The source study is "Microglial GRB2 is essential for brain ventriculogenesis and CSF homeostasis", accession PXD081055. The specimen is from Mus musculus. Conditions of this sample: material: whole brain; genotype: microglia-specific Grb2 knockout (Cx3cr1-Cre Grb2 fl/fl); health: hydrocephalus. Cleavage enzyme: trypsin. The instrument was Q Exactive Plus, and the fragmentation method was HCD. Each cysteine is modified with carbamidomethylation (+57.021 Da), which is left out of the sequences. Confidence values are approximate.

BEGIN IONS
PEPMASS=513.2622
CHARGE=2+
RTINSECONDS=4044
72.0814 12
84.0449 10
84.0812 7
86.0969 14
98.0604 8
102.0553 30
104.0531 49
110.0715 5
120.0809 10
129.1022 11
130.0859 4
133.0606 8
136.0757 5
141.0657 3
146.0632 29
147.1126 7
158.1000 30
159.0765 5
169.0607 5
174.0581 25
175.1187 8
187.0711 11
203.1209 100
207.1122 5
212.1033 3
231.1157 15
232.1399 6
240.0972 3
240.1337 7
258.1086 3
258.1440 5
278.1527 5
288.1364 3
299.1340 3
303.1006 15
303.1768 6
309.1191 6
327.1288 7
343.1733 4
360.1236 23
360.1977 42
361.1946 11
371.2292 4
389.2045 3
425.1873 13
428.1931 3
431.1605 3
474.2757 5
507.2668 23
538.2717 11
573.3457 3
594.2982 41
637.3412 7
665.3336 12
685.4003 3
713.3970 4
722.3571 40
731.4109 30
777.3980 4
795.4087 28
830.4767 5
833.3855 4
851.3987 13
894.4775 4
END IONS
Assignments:
mz,ion
147.1126,y1
278.1527,y2
425.1873,y3
538.2717,y4
637.3412,y5
795.4087,y7
894.4775,y8
231.1157,b2
288.1364,b3
129.1022,y1-H2O
130.0859,y1-NH3
474.2757,y4-CH4SO
573.3457,y5-CH4SO
731.4109,y7-CH4SO
777.3980,y7-H2O
389.2045,y7-H2O²⁺
830.4767,y8-CH4SO
203.1209,a2
240.1337,VGT-H2O internal
258.1440,VGT internal
371.2292,GTVI internal
72.0814,immonium V
84.0812,immonium K-NH3
86.0969,immonium L/I
104.0531,immonium M
Suggested sequence: MVGTVIM[Oxidation]MK
Reliability: fairly high, 95%
Calculated mass: 1024.5119 Da; Explained intensity: 43%; Source protein: Visinin-like protein 1 (Vsnl1, P62761); Residues: 131-139; Taxon: Mus musculus; Residues whose order the peaks leave open: none